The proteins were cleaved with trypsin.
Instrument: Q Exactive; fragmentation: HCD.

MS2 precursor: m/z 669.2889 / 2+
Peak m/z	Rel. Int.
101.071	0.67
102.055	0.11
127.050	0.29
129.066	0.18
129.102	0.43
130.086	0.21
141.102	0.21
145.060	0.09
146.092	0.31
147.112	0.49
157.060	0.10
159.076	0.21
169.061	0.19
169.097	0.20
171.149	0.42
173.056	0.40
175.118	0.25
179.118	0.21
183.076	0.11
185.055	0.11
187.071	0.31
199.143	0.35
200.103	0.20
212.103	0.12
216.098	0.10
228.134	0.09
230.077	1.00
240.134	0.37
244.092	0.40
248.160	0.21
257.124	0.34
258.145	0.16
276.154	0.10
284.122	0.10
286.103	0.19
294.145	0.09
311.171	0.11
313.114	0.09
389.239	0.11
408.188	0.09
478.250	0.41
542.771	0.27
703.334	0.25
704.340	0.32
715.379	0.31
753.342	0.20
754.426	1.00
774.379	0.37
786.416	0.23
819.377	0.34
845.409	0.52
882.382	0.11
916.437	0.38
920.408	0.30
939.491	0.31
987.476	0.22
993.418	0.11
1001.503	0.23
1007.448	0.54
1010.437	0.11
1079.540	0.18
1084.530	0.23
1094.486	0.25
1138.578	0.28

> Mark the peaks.
1007.448 is y9, 147.112 is y1, 129.102 is y1-H2O, 173.056 is b2, 244.092 is b3, 819.377 is y7, 704.340 is y6, 920.408 is y8, 1094.486 is y10, 130.086 is y1-NH3, 258.145 is y2-H2O, 389.239 is y3, 102.055 is imm(E), 276.154 is y2, 216.098 is a3, 313.114 is b4-H2O, 145.060 is a2

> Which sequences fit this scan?
GDASSTDGEELEK
Confidence: 99%

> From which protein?
Ammonium transporter (D9Q98_010081, A0A9D4TMR0), residues 481 to 493.

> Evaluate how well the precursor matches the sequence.
A theoretical m/z of 669.2888 puts the error at +0.2 ppm.

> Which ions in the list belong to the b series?
b2 and b3.